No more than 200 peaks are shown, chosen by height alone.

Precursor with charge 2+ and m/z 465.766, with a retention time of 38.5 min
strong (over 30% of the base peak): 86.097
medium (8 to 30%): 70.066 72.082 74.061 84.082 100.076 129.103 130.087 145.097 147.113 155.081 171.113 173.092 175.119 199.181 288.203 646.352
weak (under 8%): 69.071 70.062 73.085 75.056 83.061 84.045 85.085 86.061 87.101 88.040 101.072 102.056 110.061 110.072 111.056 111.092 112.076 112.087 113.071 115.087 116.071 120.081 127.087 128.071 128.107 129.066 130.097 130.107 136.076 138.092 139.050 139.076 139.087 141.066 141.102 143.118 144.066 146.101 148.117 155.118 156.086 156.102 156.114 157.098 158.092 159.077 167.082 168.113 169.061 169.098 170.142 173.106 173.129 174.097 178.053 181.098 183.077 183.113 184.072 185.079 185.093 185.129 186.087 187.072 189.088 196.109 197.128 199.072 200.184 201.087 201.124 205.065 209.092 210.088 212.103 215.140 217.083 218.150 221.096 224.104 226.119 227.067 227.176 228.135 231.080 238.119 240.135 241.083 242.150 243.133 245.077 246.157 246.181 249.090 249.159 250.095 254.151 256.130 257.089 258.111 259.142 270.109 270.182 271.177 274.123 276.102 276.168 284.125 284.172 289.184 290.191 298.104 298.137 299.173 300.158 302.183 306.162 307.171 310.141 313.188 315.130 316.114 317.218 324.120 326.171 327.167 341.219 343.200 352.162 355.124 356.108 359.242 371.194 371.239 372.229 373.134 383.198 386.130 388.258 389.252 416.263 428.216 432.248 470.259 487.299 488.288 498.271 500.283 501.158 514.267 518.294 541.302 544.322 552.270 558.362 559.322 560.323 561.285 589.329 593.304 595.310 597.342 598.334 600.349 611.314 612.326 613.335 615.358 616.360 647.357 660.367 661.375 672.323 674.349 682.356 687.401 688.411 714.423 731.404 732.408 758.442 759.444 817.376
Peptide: ATAEGLVAAK
Reliability: near certain
Molecular formula: C40H71N11O14
Calculated mass: 929.5182 Da
Matched intensity: 43%
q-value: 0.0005
Taxon: Mycolicibacterium smegmatis
Precursor neutral mass: 929.517 Da
Interpreted peaks: 147.11 y1 | 218.15 y2 | 289.18 y3 | 388.26 y4 | 558.36 y6 | 687.40 y7 | 758.44 y8 | 173.09 b2 | 129.10 y1-18 | 130.09 y1-17 | 201.12 y2-17 | 271.18 y3-18 | 155.08 b2-18 | 226.12 b3-18 | 145.10 a2 | 242.15 int VAA | 258.11 int AEG | 270.18 int GLV | 300.16 int EGL | 341.22 int GLVA | 371.19 int AEGL | 72.08 Imm-V | 74.06 Imm-T | 84.05 Imm-E-18 | 84.08 Imm-K-17 | 86.10 Imm-L/I | 102.06 Imm-E | 73.09 Imm-V iso1 | 85.09 Imm-K-17 iso1 | 87.10 Imm-L/I iso1 | 130.11 y1-18 iso1 | 146.10 a2 iso1 | 148.12 y1 iso1 | 156.09 b2-18 iso1 | 174.10 b2 iso1 | 688.41 y7 iso1 | 759.44 y8 iso1

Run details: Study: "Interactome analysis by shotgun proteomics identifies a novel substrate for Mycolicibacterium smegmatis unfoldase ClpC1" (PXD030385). Sample origin: Mycolicibacterium smegmatis MC2 155. The sample: strain: MC2155; treatment: anti-FLAG co-immunoprecipitation. Protease: trypsin. Instrument used: Q Exactive.